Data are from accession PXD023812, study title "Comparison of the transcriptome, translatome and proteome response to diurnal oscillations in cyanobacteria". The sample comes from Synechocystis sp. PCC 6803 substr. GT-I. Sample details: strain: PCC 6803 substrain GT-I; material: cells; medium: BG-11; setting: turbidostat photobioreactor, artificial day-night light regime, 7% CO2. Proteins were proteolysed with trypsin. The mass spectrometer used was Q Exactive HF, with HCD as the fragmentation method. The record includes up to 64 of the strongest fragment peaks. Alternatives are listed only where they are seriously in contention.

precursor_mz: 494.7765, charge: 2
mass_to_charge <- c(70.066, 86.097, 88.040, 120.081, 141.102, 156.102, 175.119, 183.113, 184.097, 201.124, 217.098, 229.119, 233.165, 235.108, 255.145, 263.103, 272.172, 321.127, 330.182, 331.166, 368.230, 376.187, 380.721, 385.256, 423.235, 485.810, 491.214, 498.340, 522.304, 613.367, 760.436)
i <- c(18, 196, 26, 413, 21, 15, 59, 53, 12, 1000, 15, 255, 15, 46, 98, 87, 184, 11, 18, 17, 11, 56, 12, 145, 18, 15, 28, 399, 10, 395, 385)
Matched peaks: y1 = 175.119, y2 = 272.172, y3 = 385.256, y4 = 498.340, y5 = 613.367, y6 = 760.436, y6++ = 380.721, b2 = 229.119, b3 = 376.187, b4 = 491.214, y2-NH3 = 255.145, y3-NH3 = 368.230, a1 = 88.040, a2 = 201.124, int. FD-CO = 235.108, int. FD = 263.103, immonium P = 70.066, immonium L/I = 86.097, immonium F = 120.081
Best hit: DLFDLLPR (0.99)
PTMs: none; Molecular formula: C46H73N11O13; Calculated monoisotopic mass: 987.5389 Da; Precursor error: -0.5 ppm; Bonds covered: 6 of 7; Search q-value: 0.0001; Protein: Thylakoid membrane protein slr1796 (slr1796, P72804); Position in protein: 174-181; Order not shown by the fragments: D1-L2